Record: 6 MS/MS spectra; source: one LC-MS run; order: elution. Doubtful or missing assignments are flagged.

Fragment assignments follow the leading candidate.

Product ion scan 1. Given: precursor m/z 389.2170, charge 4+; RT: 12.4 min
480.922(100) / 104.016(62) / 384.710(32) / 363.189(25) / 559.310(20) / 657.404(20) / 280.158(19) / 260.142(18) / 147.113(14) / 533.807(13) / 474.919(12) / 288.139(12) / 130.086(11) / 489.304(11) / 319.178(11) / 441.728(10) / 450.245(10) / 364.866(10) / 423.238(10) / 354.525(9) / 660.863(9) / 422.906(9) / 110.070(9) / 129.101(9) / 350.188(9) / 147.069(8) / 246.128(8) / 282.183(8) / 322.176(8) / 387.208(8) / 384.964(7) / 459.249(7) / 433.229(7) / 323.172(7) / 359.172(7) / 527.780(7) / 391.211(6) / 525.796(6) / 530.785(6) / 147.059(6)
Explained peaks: 147.113 = y1 +K, 363.189 = y3 +SE, 559.310 = y5 +PV, 280.158 = y5^2, 459.249 = y8^2 +EKT, 527.780 = y9^2 +H, 422.906 = y11^3 +VL, 480.922 = y12^3 +C[+71.0371], 288.139 = b2 +LC[+71.0371], 387.208 = b3 +V, 319.178 = b5^2 +LH, 364.866 = b9^3, 129.101 = y1-H2O, 130.086 = y1-NH3, 450.245 = y8-H2O^2, 260.142 = a2, 384.710 = precursor-H2O^4, 110.070 = H immonium, 384.964 = precursor-H2O^4+i, 423.238 = y11^3+i
Leading candidate: LC[+71.0371]VLHEKTPVSEK [90%]
Theoretical neutral mass: 1552.8283 Da
Explained intensity: 60%
Source protein: Albumin (ALB, P02769)
Observed mass: 1552.839 Da

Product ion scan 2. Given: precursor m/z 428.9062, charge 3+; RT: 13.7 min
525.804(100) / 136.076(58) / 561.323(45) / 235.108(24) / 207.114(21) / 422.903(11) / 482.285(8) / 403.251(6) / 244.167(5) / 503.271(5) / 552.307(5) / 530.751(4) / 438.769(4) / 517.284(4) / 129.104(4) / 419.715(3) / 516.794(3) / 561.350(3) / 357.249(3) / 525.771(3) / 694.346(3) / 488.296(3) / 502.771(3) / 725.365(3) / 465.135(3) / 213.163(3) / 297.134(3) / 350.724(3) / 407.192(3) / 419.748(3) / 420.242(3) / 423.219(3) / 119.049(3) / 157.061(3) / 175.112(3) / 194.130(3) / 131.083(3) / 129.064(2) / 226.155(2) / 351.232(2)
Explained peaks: none
Leading candidate: no peptide assigned
Observed mass: 1283.697 Da

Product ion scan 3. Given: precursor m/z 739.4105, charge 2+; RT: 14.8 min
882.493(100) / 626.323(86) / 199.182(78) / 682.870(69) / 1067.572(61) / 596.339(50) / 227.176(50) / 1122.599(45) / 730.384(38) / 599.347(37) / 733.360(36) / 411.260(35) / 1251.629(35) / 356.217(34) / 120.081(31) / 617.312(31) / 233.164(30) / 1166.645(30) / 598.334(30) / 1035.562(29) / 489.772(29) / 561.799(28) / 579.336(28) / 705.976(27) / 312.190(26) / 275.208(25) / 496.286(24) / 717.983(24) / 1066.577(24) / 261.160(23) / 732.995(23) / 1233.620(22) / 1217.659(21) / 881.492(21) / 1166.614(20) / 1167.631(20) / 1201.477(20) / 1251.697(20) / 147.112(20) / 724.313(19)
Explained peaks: 147.112 = y1 +K, 275.208 = y2 +K, 881.492 = y7, 489.772 = y8^2 +P, 1035.562 = y9 +G, 1122.599 = y10 +S, 561.799 = y10^2, 1251.629 = y11 +E, 626.323 = y11^2, 682.870 = y12^2 +L, 227.176 = b2 +IL, 356.217 = b3 +E, 1233.620 = y11-H2O, 617.312 = y11-H2O^2, 199.182 = a2, 120.081 = F immonium
Leading candidate: ILESGPFVSC[+71.0371]VKK [70%]; alternatively something unlisted [30%]
Observed mass: 1476.806 Da

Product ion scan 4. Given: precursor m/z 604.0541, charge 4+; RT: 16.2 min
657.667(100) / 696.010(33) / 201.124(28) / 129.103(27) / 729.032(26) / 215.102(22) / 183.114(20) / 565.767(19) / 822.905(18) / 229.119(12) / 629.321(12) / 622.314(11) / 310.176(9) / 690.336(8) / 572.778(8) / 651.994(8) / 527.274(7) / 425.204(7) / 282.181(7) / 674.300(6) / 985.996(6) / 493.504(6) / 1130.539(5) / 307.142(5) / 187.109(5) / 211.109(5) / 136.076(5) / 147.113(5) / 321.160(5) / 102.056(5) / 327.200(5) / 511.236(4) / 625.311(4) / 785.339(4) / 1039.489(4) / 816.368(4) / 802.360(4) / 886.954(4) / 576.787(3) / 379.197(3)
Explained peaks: 147.113 = y1 +K, 307.142 = y2 +C[+57.0215], 511.236 = y4 +GF, 674.300 = y5 +Y, 802.360 = y6 +Q, 1130.539 = y9 +AEK, 565.767 = y9^2, 622.314 = y10^2 +L, 822.905 = y13^2 +C[+71.0371]NL, 886.954 = y14^2 +K, 625.311 = y15^3 +T, 985.996 = y16^2 +P, 657.667 = y16^3, 696.010 = y17^3 +D, 729.032 = y18^3 +V, 229.119 = b2 +EV, 129.103 = y1-H2O, 785.339 = y6-NH3, 211.109 = b2-H2O, 310.176 = b3-H2O, 425.204 = b4-H2O, 1039.489 = b9-H2O, 576.787 = b10-H2O^2, 102.056 = a1, 201.124 = a2, 187.109 = int(VD-CO), 215.102 = int(VD), 136.076 = Y immonium
Leading candidate: EVVDPTKC[+71.0371]NLLAEKQYGFC[+57.0215]K [70%]; alternatively something unlisted [30%]
Observed mass: 2412.187 Da

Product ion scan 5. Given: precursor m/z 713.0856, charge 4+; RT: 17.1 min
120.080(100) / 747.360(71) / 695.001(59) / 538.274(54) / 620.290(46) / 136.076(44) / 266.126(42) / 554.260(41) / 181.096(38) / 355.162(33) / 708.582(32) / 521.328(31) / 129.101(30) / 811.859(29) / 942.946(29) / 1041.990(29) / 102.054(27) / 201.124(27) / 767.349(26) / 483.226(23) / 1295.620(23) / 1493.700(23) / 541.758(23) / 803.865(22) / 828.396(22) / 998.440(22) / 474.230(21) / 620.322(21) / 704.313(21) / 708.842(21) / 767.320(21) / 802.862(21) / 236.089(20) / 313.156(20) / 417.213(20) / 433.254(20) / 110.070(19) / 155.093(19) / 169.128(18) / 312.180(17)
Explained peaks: none
Leading candidate: no confident match
Observed mass: 2848.313 Da

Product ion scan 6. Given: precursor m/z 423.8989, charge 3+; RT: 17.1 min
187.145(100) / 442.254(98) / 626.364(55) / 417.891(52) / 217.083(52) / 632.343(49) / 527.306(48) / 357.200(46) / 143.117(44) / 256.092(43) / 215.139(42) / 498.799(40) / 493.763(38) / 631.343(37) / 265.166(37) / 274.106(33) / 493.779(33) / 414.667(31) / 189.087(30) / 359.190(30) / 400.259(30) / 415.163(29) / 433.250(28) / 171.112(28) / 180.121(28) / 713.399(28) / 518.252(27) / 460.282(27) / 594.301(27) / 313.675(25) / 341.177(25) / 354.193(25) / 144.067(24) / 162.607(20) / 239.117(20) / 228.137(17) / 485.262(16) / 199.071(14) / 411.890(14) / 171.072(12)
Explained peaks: 626.364 = y6, 713.399 = y7 +S, 357.200 = y7^2, 442.254 = y9^2 +GL, 498.799 = y10^2 +L, 527.306 = y11^2 +G, 217.083 = b2 +DT, 274.106 = b3 +G, 433.250 = y9-H2O^2, 199.071 = b2-H2O, 256.092 = b3-H2O, 189.087 = a2, 417.891 = precursor-H2O^3, 143.117 = int(GL-CO), 171.112 = int(GL), 228.137 = int(GLG)
Leading candidate: DTGLGLSPT[-18.0106]ASLR [25%]; alternatively DTGLGLSPTAS[-18.0106]LR [15%]; alternatively something unlisted [60%]
Observed mass: 1268.675 Da

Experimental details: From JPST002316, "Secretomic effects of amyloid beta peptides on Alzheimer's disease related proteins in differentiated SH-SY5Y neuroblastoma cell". Taxon: Homo sapiens. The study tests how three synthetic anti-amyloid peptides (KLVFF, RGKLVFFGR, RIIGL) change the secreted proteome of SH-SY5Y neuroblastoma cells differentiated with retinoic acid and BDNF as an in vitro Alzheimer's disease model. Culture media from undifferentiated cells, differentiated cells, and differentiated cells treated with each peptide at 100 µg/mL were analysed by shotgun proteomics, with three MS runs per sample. Experimental condition: strain: SH-SY5Y; material: culture medium (secretome); differentiation: retinoic acid and BDNF; dose: 100 µg/mL; medium: DMEM with 10% FBS; method: nanoLC ZenoTOF 7600 DDA. Digested with trypsin. Precursor fragmentation: HCD.